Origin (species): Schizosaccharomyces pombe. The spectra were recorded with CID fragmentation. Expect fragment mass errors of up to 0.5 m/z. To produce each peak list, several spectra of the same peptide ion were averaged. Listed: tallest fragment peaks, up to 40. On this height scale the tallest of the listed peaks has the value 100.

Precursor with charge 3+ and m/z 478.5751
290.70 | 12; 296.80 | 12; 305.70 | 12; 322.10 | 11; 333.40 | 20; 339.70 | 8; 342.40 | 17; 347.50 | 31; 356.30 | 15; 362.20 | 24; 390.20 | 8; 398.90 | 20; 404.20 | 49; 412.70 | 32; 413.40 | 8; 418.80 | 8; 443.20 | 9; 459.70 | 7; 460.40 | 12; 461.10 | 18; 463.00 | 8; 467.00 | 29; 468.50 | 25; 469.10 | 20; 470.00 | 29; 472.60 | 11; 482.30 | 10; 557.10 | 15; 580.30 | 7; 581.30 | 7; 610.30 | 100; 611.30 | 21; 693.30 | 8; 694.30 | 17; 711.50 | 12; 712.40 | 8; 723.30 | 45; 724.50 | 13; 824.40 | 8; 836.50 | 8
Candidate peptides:
1) QAHNFLLQC(+57.02)FR [99%]
Calculated monoisotopic mass: 1432.7034 Da | Bonds covered: 5 of 10 | Protein: Transcriptional protein swt1 (swt1, Q9P7J1) | Residues: 129-139 | Taxon: Schizosaccharomyces pombe
Marked peaks: 322.10 y2, 482.30 y3, 610.30 y4, 305.70 y4^2, 723.30 y5, 362.20 y5^2, 836.50 y6, 418.80 y6^2, 711.50 b6, 356.30 b6^2, 824.40 b7, 412.70 b7^2, 557.10 b9^2, 580.30 b5-18, 290.70 b5-18^2, 693.30 b6-18, 404.20 b7-18^2 or b7-17^2, 472.60 p-18^3, 611.30 y4+i